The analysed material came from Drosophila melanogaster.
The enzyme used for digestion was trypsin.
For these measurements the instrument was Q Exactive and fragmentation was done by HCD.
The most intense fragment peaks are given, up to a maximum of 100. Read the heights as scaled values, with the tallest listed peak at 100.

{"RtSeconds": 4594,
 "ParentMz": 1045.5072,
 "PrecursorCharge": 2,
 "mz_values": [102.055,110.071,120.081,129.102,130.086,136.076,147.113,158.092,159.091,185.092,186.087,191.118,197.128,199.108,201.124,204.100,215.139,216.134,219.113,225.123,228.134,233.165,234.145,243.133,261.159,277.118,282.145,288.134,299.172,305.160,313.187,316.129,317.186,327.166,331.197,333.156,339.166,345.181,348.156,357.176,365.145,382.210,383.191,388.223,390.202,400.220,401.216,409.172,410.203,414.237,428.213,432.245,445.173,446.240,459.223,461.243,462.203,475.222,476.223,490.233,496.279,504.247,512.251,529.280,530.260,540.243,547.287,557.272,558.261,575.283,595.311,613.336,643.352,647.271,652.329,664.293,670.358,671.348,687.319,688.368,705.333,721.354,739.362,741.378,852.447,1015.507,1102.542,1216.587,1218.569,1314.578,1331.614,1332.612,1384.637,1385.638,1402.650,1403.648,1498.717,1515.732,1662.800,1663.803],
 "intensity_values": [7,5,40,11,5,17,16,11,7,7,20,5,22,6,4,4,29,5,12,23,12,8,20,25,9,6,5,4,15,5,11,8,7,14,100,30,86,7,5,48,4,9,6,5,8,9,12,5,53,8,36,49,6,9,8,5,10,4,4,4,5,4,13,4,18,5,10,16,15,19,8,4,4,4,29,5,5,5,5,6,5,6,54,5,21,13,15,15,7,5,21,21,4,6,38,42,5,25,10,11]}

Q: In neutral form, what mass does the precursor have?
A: 2089.000 Da = 2 × (m/z − 1.00728).

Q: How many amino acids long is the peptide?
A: 19 amino acid residues.

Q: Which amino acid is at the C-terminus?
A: Lysine, symbol K.

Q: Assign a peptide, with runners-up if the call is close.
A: ELNAFLADNSYISGYTPSK (near certain, 99%)

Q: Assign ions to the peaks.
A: 331.197 y3, 339.166 b3-18, 739.362 y7, 410.203 b4-18, 432.245 y4, 357.176 b3, 1403.648 y13 M+1, 120.081 F immonium, 1402.650 y13, 428.213 b4, 333.156 internal NAF, 652.329 y6, 215.139 a2, 1515.732 y14, 243.133 b2, 225.123 b2-18, 852.447 y8, 1332.612 y12 M+1, 1331.614 y12, 234.145 y2, 186.087 internal NA, 575.283 b5, 136.076 Y immonium, 147.113 y1, 557.272 b5-18, 1102.542 y10, 1216.587 y11, 299.172 internal LNA, 558.261 b5-17, 1015.507 y9, 228.134 internal LN, 219.113 internal AF, 1663.803 y15 M+1, 313.187 y3-18, 129.102 y1-18, 158.092 internal NA-28, 1662.800 y15, 547.287 a5, 446.240 internal LNAF, 261.159 internal FL, 400.220 a4, 414.237 y4-18, 595.311 y5, 233.165 internal FL-28, 102.055 a1, 185.092 internal PS, 1385.638 y13-18 M+1, 688.368 b6, 199.108 internal TP, 721.354 y7-18, 216.134 y2-18, 670.358 b6-18, 130.086 y1-17, 409.172 internal SGYT, 1314.578 y12-17, 191.118 internal AF-28, 1498.717 y14-17, 365.145 internal NSY, 1384.637 y13-18, 201.124 internal IS